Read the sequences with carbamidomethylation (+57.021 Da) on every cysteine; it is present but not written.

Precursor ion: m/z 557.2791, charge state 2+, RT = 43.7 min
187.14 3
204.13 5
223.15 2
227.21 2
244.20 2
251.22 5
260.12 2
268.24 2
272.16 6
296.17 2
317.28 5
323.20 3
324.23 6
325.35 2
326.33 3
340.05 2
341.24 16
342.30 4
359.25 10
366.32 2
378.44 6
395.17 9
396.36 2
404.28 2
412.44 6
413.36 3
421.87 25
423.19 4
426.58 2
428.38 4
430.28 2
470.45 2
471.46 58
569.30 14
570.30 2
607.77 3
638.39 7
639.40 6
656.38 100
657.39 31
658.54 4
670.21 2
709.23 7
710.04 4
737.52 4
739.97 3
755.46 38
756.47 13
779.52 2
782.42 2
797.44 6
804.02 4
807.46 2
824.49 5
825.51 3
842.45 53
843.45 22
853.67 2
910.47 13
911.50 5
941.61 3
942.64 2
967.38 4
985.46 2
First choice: GDVSVSDHLGK [99%]
Modifications: none; Formula: C46H76N14O18; Calculated monoisotopic mass: 1112.5462 Da; Error: -2.3 ppm; Explained intensity: 80%; Backbone bonds with an ion: 8 of 10; Source protein: DUF4097 domain-containing protein (B9G79_08675, A0A1Z3N850); Position in protein: 159-169; Taxon: Bdellovibrio bacteriovorus; Residues whose order the peaks leave open: G1-D2, D7-H8
Fragment ions: [(204.13, "y2"), (317.28, "y3"), (569.30, "y5"), (656.38, "y6"), (755.46, "y7"), (378.44, "y7++"), (842.45, "y8"), (421.87, "y8++"), (941.61, "y9"), (471.46, "y9++"), (272.16, "b3"), (359.25, "b4"), (797.44, "b8"), (910.47, "b9"), (967.38, "b10"), (187.14, "y2-NH3"), (638.39, "y6-H2O"), (737.52, "y7-H2O"), (824.49, "y8-H2O"), (341.24, "b4-H2O"), (430.28, "a5"), (570.30, "y5 13C"), (657.39, "y6 13C"), (756.47, "y7 13C"), (843.45, "y8 13C"), (911.50, "b9 13C"), (942.64, "y9 13C")]

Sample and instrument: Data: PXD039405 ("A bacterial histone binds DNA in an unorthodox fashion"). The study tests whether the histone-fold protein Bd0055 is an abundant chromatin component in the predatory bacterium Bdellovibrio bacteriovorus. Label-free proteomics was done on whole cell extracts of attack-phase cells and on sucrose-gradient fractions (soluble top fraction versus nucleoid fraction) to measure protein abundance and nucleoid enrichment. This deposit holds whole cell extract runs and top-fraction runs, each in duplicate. Digested with trypsin. The data were collected using CID fragmentation. MS2 resolution: low (0.5 m/z tolerance).